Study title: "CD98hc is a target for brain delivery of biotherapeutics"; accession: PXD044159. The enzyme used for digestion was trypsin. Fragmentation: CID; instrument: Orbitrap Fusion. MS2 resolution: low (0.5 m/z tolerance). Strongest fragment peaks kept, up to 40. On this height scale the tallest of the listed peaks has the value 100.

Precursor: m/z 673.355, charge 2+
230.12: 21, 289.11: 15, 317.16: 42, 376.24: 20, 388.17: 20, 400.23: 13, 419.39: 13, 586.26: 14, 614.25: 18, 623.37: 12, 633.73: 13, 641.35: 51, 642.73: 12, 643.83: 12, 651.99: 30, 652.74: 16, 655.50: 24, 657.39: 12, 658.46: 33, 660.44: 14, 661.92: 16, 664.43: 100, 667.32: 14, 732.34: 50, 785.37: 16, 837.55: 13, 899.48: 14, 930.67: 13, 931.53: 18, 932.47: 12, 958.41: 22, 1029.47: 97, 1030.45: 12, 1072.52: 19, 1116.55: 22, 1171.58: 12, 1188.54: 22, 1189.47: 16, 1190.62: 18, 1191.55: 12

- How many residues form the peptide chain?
  Number of residues: 10.

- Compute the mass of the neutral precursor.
  Multiplying (m/z − 1.00728) by 2 gives a neutral mass of 1344.695 Da.

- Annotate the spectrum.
  388.17 = y3, 614.25 = y5, 785.37 = y7, 1029.47 = y9, 317.16 = b1, 732.34 = b5, 958.41 = b7, 1072.52 = b8, 1171.58 = b9, 289.11 = a1, 664.43 = p-H2O 2+, 1030.45 = y9 M+1

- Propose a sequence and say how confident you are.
  [TMT6plex]-SPFGNPENVR
Confidence: 99%
Competing matches: none found